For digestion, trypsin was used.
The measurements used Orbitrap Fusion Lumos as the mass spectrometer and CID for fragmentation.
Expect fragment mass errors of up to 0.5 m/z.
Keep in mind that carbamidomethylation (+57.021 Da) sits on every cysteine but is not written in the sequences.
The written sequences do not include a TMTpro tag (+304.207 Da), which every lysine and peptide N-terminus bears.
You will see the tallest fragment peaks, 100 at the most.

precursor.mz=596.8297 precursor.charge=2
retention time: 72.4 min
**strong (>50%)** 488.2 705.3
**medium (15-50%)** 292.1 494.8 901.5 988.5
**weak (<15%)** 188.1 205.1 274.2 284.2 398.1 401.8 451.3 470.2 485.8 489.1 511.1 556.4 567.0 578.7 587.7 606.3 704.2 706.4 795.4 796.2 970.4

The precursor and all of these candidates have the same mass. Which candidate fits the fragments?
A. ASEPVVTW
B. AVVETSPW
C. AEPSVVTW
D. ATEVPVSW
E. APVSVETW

D
Looking at matched b and y ions, we get 2 for A, 2 for B, 2 for C, 8 for D and 2 for E.

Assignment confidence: confident, 99%
Assigned peaks: y(1) +W 205.1, y(2) +S 292.1, y(4) +PV 488.2, b(3) +ATE 606.3, b(4) +V 705.3, b(6) +PV 901.5, b(7) +S 988.5, y(1)-NH3 188.1, y(4)-H2O 470.2, b(7)-H2O 970.4, prec-H2O^2+ 587.7, y(4) 13C 489.1, b(4) 13C 706.4